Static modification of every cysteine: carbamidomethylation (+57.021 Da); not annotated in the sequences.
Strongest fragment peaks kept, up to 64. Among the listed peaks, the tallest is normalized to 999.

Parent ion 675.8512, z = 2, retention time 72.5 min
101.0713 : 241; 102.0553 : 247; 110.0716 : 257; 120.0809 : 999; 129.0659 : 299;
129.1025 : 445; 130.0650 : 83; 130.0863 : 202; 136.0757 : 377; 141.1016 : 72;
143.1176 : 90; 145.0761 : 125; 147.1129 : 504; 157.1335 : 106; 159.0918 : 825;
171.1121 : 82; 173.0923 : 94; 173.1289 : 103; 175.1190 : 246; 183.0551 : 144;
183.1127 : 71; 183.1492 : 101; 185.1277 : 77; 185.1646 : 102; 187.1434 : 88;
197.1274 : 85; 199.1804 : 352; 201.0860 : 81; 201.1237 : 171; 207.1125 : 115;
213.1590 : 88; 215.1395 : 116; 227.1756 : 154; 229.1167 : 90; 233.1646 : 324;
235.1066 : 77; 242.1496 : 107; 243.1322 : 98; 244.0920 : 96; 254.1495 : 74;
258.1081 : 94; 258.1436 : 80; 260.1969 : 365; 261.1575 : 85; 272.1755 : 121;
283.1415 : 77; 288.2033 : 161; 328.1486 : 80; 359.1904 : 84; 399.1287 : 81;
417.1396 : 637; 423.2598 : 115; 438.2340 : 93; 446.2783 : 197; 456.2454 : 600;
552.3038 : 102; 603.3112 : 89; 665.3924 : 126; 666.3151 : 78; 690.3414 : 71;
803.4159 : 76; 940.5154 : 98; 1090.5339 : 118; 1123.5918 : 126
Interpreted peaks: 120.0809 Imm-F, 129.1025 y1-18, 130.0863 y1-17, 147.1129 y1, 233.1646 a2, 261.1575 b2, 359.1904 y3, 438.2340 y4-18, 456.2454 y4, 603.3112 y5, 690.3414 y6, 803.4159 y7, 1090.5339 y10
Candidates, best first: {"FLDTALSFPPDK": "99%"}
Molecular formula: C64H95N13O19 | Precursor error: +0.8 ppm | Bonds covered: 7 of 11 | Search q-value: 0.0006 | Neutral mass: 1349.688 Da

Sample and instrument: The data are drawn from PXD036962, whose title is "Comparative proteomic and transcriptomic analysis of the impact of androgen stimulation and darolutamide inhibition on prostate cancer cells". The biological source of the sample is Homo sapiens. Androgen-sensitive VCaP prostate cancer cells were stimulated with the synthetic androgen R1881 and treated with the AR antagonist darolutamide, and profiled by label-free proteomics at two time points. The study compares protein responses with transcript responses to androgen stimulation and AR inhibition. Digestion of the proteins employed trypsin. Mass spectrometer Q Exactive Plus, fragmentation HCD.